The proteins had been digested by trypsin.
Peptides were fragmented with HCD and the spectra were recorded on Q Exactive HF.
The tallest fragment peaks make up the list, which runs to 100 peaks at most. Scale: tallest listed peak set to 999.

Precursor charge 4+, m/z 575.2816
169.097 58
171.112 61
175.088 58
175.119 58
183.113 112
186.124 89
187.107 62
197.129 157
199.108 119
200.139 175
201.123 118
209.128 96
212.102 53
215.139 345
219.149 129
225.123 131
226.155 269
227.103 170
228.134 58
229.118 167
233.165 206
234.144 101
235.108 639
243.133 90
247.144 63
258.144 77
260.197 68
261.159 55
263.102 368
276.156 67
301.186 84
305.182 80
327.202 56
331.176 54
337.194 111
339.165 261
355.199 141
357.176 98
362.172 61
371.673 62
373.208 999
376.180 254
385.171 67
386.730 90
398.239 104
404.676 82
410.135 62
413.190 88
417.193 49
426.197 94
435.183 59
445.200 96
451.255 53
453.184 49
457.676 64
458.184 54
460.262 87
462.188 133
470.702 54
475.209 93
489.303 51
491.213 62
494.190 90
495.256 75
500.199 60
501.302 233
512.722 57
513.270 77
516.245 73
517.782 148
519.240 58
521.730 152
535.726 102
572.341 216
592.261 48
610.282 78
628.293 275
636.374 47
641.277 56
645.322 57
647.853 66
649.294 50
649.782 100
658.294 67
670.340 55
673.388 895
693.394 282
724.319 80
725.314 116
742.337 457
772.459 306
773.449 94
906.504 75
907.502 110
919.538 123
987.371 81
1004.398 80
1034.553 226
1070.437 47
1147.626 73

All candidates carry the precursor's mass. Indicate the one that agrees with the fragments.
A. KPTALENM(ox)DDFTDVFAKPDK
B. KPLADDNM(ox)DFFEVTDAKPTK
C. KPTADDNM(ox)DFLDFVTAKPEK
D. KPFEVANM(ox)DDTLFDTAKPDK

The peptide is KPTADDNM(ox)DFLDFVTAKPEK (C). b and y ions matched in the spectrum: 3 for A, 1 for B, 23 for C and 3 for D.

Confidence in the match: 0.99
Peak assignments: 373.21 (y3); 673.39 (y6); 235.11 (internal DF-28); 742.34 (b7); 263.10 (internal DF); 772.46 (y7); 628.29 (b6); 226.16 (b2); 501.30 (y4); 1034.55 (y9); 572.34 (y5); 233.17 (internal FL-28); 200.14 (internal AK); 227.10 (internal PE); 229.12 (internal LD); 517.78 (y9^2); 355.20 (y3-18); 219.15 (internal FV-28); 919.54 (y8); 199.11 (internal PT); 201.12 (internal VT); 725.31 (b7-17); 183.11 (internal VT-18); 337.19 (y6^2); 398.24 (b4); 209.13 (b2-17); 494.19 (b9-17^2); 386.73 (y7^2); 460.26 (y8^2); 301.19 (internal TAK); 987.37 (b9-17); 724.32 (b7-18); 1004.40 (b9); 610.28 (b6-18); 513.27 (b5); 258.14 (y2-18); 495.26 (b5-18); 1147.63 (y10); 385.17 (internal PTAD); 276.16 (y2); 647.85 (y11^2); 247.14 (internal FV); 187.11 (y3^2); 410.14 (internal M(ox)DF); 491.21 (internal DFLD); 371.67 (b7^2); 171.11 (internal PT-28); 362.17 (internal DFV); 500.20 (internal PTADD); 327.20 (b3); 261.16 (internal FL); 451.26 (y8-18^2)